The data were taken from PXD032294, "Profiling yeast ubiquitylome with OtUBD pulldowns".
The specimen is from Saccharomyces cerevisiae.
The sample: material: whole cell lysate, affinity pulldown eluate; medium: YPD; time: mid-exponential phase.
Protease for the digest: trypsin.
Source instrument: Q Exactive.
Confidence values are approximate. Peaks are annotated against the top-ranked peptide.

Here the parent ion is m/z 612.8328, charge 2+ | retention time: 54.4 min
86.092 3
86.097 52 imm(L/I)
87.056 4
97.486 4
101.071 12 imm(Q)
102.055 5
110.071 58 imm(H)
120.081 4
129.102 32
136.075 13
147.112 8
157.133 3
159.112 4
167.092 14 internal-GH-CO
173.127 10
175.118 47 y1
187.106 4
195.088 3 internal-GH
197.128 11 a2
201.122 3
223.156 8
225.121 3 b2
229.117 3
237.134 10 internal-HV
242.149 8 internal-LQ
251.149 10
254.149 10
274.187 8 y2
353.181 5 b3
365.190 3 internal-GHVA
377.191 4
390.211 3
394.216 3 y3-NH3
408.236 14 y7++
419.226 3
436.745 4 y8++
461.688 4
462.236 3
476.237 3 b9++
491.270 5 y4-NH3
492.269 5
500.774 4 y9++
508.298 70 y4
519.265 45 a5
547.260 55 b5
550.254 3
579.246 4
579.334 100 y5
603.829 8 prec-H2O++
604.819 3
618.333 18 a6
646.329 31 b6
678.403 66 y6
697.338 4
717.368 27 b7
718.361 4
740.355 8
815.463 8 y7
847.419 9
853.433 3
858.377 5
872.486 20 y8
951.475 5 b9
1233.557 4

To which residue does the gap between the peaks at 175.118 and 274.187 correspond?
A gap of 99.069 fits valine (V), residue mass 99.068.

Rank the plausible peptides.
(pyro)-QLQGHVAPHVR (confidence 99%)

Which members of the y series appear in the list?
y1, y2, y4, y5, y6, y7, y8 and y9.

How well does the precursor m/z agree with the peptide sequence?
The m/z should be 612.8334 in theory, so the error is -1.1 ppm.

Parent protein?
Glycerol-3-phosphate dehydrogenase [NAD(+)] 2, mitochondrial (GPD2, P41911), residues 185 to 195.